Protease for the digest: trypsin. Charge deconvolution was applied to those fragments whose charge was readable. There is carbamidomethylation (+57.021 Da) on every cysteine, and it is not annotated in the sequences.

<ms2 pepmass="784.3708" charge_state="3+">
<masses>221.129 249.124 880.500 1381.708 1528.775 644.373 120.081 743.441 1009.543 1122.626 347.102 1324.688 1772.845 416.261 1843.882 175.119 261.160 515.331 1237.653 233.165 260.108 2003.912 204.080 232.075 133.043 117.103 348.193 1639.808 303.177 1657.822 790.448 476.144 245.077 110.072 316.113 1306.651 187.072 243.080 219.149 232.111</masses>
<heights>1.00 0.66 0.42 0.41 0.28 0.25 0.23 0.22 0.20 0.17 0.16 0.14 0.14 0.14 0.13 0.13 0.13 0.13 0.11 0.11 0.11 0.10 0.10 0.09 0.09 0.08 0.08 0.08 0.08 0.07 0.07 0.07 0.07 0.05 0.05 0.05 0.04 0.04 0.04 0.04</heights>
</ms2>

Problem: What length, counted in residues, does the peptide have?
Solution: The peptide is 20 residues long.

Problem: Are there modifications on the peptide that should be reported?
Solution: The answer is no.

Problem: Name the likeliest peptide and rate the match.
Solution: TFVCADEFGSDLEHVEVLQR [near certain, 99%]

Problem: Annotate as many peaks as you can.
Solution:
221.129 a2
249.124 b2
880.500 y7
1381.708 y12
1528.775 y13
644.373 y5
120.081 immonium F
743.441 y6
1009.543 y8
1122.626 y9
347.102 CAD internal
1324.688 y11
1772.845 y15
416.261 y3
1843.882 y16
175.119 y1
515.331 y4
1237.653 y10
260.108 VC internal
2003.912 y17
204.080 CA-CO internal
232.075 CA internal
133.043 immonium C(cam)
348.193 b3
1639.808 y14-H2O
303.177 y2
1657.822 y14
476.144 CADE internal
245.077 DE internal
110.072 immonium H
316.113 ADE internal
187.072 AD internal
232.111 VC-CO internal

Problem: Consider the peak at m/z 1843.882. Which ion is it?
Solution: At m/z 1843.882: y16, corresponding to the last 16 residues (ADEFGSDLEHVEVLQR), charge 1+.

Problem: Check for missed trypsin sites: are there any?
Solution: No missed sites.

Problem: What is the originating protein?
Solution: Spectrin alpha chain isoform X1 (LOC118262349, A0A9R0DVP7, Spodoptera frugiperda), residues 174 to 193; the same sequence is also encoded elsewhere (other genes: 1).

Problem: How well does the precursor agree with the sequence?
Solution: The m/z should be 784.3706 in theory, so the error is +0.3 ppm.